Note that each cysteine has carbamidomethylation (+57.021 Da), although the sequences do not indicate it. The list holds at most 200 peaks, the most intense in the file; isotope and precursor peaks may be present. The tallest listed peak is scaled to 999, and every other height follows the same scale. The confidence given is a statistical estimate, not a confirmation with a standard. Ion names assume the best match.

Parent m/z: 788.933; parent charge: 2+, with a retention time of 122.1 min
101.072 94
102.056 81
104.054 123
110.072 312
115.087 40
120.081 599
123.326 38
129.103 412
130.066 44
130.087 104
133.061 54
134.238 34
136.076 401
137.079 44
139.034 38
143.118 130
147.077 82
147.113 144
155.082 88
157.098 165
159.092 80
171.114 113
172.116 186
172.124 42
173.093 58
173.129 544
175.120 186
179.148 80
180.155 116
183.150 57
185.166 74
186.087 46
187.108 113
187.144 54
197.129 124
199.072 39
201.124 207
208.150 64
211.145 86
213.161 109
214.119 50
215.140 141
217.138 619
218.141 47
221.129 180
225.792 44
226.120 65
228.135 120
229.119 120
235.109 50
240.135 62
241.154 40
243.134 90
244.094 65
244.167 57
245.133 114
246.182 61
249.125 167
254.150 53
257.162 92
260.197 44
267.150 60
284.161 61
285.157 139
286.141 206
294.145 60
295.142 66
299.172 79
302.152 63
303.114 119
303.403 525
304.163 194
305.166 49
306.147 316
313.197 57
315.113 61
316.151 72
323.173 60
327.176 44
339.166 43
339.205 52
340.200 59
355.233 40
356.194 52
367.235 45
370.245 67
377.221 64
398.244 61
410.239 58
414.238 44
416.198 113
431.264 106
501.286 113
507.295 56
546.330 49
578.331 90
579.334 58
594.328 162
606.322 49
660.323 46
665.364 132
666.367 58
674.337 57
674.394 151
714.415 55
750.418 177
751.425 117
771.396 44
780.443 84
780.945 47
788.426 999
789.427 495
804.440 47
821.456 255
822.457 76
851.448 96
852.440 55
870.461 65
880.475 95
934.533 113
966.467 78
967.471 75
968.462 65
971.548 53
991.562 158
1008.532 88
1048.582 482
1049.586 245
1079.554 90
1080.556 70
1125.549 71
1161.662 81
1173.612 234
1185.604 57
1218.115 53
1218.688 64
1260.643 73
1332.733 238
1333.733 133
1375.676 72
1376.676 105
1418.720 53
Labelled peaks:
217.138,a2
1048.582,y11
129.103,y1-H2O
136.076,Imm-Y
821.456,y8
1049.586,y11 iso1
1332.733,y15
750.418,y7
594.328,y5
991.562,y10
147.113,y1
285.157,internal NGL
1333.733,y15 iso1
104.054,Imm-M
228.135,internal IGG
751.425,y7 iso1
245.133,b2
416.198,b5
934.533,y9
431.264,y4
130.087,y1-NH3
1161.662,y12
299.172,internal GGLA
822.457,y8 iso1
1260.643,b14
1218.688,y13
302.152,b3
218.141,a2 iso1
414.238,y4-NH3
137.079,Imm-Y iso1
260.197,y2
Leading candidate: MIGGGIGGLAGVYNGLK
Confidence: almost certain, 99%
Alternative assignments: -
Molecular formula: C70H117N19O20S | Share of listed intensity explained: 30% | Cleavages seen: 14 of 16 | Taxon: Drosophila melanogaster | Precursor neutral mass: 1575.851 Da | Specificity: one end was not made by the enzyme

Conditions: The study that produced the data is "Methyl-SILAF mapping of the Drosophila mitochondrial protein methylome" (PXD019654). This sample is of Drosophila melanogaster origin. The sample was digested using trypsin. Acquired with HCD fragmentation.